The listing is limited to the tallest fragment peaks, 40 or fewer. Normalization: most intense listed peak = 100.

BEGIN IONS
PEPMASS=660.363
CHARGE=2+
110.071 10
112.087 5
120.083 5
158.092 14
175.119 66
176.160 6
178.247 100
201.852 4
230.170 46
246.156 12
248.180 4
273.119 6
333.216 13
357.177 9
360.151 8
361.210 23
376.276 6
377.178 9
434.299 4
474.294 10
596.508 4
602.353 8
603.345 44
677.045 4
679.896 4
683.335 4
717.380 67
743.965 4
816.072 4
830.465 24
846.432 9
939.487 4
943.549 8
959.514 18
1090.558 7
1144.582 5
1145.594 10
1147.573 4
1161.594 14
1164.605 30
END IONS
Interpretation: (tmt)-MLQDLLSDR
Assignment confidence: 99%
Theoretical neutral mass: 1318.7118 Da; Backbone bonds with an ion: 7 of 8; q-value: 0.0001; Residues whose order the peaks leave open: S7-D8
Fragment assignments:
175.119 → y1
377.178 → y3
603.345 → y5
846.432 → y7
959.514 → y8
361.210 → b1
474.294 → b2
602.353 → b3
717.380 → b4
830.465 → b5
943.549 → b6
158.092 → y1-NH3
273.119 → y2-NH3
360.151 → y3-NH3
333.216 → a1
357.177 → int(LQD)
112.087 → Imm-R-NH3
230.170 → whole tag

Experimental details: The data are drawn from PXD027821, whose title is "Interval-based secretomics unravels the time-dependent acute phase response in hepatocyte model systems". Organism of origin: Homo sapiens. Cleaved with trypsin. These spectra were measured on Q Exactive.